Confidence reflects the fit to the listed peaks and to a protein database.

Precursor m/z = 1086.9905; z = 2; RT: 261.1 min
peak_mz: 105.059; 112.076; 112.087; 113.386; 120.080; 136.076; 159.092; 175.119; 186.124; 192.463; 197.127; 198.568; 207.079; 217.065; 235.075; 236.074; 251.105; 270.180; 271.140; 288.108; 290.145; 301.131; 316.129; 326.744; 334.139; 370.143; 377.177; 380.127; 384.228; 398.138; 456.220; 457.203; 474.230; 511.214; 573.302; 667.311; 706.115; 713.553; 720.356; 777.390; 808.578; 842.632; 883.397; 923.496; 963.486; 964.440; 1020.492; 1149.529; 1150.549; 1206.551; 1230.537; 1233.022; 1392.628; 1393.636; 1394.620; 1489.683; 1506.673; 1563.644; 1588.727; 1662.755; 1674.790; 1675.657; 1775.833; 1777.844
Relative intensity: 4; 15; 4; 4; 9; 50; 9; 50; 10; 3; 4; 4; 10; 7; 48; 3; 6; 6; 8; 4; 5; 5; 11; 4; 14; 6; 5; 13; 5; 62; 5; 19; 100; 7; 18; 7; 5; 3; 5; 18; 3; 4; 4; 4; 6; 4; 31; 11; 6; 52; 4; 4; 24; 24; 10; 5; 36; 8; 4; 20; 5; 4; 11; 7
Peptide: M[Oxidation]SYLK[Formyl]NWGEGWGFVPSDR
Certainty: 90%
Formula: C99H137N25O29S
Explained intensity: 80%
Backbone bonds with an ion: 14 of 17
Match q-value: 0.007
Residues the ladder does not order: M1-S2, G10-W11, G12-F13
Ions assigned:
y4 474.230
b3 398.138
y11 1206.551
y1 175.119
imm. Y 136.076
b2 235.075
y13 1506.673
y9 1020.492
y12 isotope 1393.636
y12 1392.628
y14 1662.755
y4-17 457.203
y5 573.302
y7 777.390
b3-64 334.139
b3-18 380.127
y15 1775.833
y10 1149.529
a2 207.079
imm. W 159.092
imm. F 120.080
internal K[Formyl]N 271.140
b5 667.311
b2-18 217.065
a3 370.143
internal LK[Formyl] 270.180
internal NW 301.131
y3 377.177
y2 290.145
y4-18 456.220
imm. R-17 112.087
internal VP 197.127

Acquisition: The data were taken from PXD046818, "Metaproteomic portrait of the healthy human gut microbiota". Sample details: organism: human gut metagenome; material: feces; clinical group: healthy. Proteolysis was carried out with trypsin. Peptides were fragmented with HCD and the spectra were recorded on orbitrap.